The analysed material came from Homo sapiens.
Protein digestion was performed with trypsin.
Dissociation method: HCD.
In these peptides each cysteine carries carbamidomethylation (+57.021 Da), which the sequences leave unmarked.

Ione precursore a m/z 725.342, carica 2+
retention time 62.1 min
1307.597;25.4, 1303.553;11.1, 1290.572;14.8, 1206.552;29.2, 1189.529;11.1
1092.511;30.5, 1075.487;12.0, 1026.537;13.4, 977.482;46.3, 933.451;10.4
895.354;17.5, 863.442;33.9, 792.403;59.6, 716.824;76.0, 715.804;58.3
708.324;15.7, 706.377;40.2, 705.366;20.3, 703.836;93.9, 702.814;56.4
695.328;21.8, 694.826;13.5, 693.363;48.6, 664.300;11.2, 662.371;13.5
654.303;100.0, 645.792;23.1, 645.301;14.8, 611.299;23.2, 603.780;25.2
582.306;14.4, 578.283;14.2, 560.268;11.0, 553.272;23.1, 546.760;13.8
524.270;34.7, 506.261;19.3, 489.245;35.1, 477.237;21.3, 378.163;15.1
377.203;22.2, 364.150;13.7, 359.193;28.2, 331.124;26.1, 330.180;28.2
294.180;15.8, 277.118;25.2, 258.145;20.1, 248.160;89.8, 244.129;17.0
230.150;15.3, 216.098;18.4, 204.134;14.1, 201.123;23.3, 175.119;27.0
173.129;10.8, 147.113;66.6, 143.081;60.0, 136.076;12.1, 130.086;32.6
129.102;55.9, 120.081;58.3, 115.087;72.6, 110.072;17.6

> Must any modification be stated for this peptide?
Yes, record carbamylation on the N-terminus.

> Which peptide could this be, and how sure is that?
{"(+43.01)-VTNDNASCRLEK": "99%"}

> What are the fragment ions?
115.087 -> a1; 129.102 -> y1-18; 130.086 -> y1-17; 143.081 -> b1; 147.113 -> y1; 216.098 -> int. TN; 244.129 -> b2; 258.145 -> y2-18; 330.180 -> a3; 331.124 -> int. TND; 489.245 -> y8^2+; 546.760 -> y9^2+; 603.780 -> y10^2+; 645.301 -> y11-18^2+; 645.792 -> y11-17^2+; 654.303 -> y11^2+; 705.366 -> y5; 716.824 -> precursor-17^2+; 792.403 -> y6; 863.442 -> y7; 977.482 -> y8; 1075.487 -> y9-17; 1092.511 -> y9; 1189.529 -> y10-17; 1206.552 -> y10; 1290.572 -> y11-17; 1307.597 -> y11

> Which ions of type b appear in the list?
b1 and b2.

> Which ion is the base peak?
mz=654.303; ion=y11^2+; description=the last 11 residues (TNDNASCRLEK), charge 2+

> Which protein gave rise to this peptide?
CCN family member 2 (CCN2, P29279), residues 221 to 232.